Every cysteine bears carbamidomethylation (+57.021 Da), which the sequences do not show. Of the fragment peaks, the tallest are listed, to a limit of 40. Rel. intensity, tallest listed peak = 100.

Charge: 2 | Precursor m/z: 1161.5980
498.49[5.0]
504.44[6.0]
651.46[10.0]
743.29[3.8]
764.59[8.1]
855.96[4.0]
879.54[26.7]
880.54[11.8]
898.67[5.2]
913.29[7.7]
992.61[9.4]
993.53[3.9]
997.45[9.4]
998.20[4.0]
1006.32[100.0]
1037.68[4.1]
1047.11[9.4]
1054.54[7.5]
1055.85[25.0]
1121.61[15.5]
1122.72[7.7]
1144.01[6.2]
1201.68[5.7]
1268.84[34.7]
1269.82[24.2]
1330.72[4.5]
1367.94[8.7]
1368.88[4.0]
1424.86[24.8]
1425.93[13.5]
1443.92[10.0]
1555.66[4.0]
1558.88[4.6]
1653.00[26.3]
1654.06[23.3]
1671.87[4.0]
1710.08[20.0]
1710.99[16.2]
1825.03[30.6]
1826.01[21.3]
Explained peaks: {"b4": 498.49, "y5": 504.44, "y6": 651.46, "y7": 764.59, "y8": 879.54, "b8": 898.67, "y17++": 913.29, "y9": 992.61, "y9 13C": 993.53, "y18++": 1006.32, "b10-NH3": 1037.68, "b10": 1054.54, "y19++": 1055.85, "y10": 1121.61, "y10 13C": 1122.72, "b11": 1201.68, "y11": 1268.84, "y11 13C": 1269.82, "b12": 1330.72, "y12": 1367.94, "y12 13C": 1368.88, "y13": 1424.86, "y13 13C": 1425.93, "b13": 1443.92, "b14": 1558.88, "y15": 1653.00, "y15 13C": 1654.06, "b15": 1671.87, "y16": 1710.08, "y16 13C": 1710.99, "y17": 1825.03, "y17 13C": 1826.01}
Candidate: LVVWN(+0.98)GPMGVFEIDLFAQGTK
Est. probability: 75%
Precursor neutral mass: 2321.181 Da

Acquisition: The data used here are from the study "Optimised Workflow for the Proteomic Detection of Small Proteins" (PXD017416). The sample was sourced from Bacillus subtilis subsp. subtilis str. 168. Experimental condition: strain: 168 trp+; material: cells; extract: trypsin digest; method: LTQ Orbitrap Elite, CID. Proteolysis: trypsin. Fragmentation was carried out by CID. Fragment masses are of low resolution, good to about 0.5 m/z.